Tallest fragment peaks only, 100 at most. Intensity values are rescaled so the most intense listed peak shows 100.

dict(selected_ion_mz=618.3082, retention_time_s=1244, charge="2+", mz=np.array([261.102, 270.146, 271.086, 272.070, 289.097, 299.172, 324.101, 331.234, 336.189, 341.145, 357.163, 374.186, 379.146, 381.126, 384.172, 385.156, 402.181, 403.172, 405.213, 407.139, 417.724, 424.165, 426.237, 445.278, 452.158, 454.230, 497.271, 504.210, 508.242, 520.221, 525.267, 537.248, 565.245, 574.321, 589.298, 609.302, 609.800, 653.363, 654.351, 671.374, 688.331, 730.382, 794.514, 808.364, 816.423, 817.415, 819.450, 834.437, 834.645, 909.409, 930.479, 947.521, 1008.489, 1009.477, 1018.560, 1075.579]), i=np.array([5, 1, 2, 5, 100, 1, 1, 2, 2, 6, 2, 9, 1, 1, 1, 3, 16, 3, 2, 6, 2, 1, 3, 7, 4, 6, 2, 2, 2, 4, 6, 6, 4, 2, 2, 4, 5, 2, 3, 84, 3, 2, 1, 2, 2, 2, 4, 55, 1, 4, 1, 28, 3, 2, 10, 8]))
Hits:
  C[Carbamidomethyl]GALYPENLAK, probability 0.99
Formula: C54H86N14O17S
Intensity explained: 86%
Species: Myxococcus xanthus
Neutral mass: 1234.602 Da
Interpreted peaks: 331.23 = y3; 445.28 = y4; 574.32 = y5; 671.37 = y6; 336.19 = y6 2+; 834.44 = y7; 417.72 = y7 2+; 947.52 = y8; 1018.56 = y9; 1075.58 = y10; 289.10 = b3; 402.18 = b4; 565.25 = b5; 653.36 = y6-H2O; 654.35 = y6-NH3; 816.42 = y7-H2O; 817.42 = y7-NH3; 271.09 = b3-H2O; 384.17 = b4-H2O; 261.10 = a3; 374.19 = a4; 537.25 = a5; 609.30 = parent-H2O 2+; 609.80 = parent-NH3 2+; 299.17 = NLA internal; 341.15 = PEN internal; 405.21 = GALY internal; 454.23 = PENL internal; 504.21 = YPEN internal; 525.27 = PENLA internal

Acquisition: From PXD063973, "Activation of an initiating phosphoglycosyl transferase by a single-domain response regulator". Sample species: Myxococcus xanthus DK 1622. Sample details: strain: DK1622 background; material: cells. Digested with trypsin. The peptide ions were fragmented by HCD; the mass spectrometer was Orbitrap Exploris 480.